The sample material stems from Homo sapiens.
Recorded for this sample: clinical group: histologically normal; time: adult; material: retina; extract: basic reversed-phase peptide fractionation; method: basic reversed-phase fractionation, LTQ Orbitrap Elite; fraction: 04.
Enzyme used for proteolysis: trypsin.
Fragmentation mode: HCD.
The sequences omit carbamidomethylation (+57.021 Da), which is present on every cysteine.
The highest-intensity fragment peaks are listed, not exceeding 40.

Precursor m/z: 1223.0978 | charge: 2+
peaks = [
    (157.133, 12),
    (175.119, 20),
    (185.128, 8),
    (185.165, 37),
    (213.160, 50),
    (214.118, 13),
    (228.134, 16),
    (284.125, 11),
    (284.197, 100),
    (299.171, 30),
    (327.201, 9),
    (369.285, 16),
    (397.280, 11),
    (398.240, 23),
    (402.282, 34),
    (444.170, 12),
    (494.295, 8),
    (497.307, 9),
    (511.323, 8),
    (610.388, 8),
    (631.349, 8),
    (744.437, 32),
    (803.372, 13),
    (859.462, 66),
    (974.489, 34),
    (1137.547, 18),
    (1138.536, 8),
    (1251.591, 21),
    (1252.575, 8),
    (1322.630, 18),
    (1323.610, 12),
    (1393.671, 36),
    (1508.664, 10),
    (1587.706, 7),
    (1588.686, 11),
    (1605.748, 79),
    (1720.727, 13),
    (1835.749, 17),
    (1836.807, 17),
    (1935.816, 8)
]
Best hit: VIAINVDDPDAANYN[Deamidated]DINDVKR
Match probability: 99%
Cleavages seen: 16 of 21
From protein: Inorganic pyrophosphatase (PPA1, Q15181)
Position in protein: 156-177
Taxon: Homo sapiens
Order not fixed by the main ion series: V1-I2, P9-D10, N18-D19, V20-K21
Annotated peaks:
| m/z | ion |
|---|---|
| 284.197 | b3 |
| 1605.748 | y14 |
| 859.462 | y7 |
| 213.160 | b2 |
| 185.165 | a2 |
| 1393.671 | y12 |
| 402.282 | y3 |
| 974.489 | y8 |
| 744.437 | y6 |
| 299.171 | AIN internal |
| 398.240 | AINV internal |
| 1251.591 | y10 |
| 175.119 | y1 |
| 1322.630 | y11 |
| 1137.547 | y9 |
| 228.134 | IN internal |
| 369.285 | a4 |
| 214.118 | NV internal |
| 803.372 | y14 2+ |
| 444.170 | NVDD internal |
| 157.133 | IA-CO internal |
| 397.280 | b4 |
| 284.125 | PDA internal |
| 327.201 | INV internal |
| 610.388 | b6 |
| 631.349 | y5 |
| 511.323 | b5 |
| 185.128 | IA internal |
| 494.295 | b5-NH3 |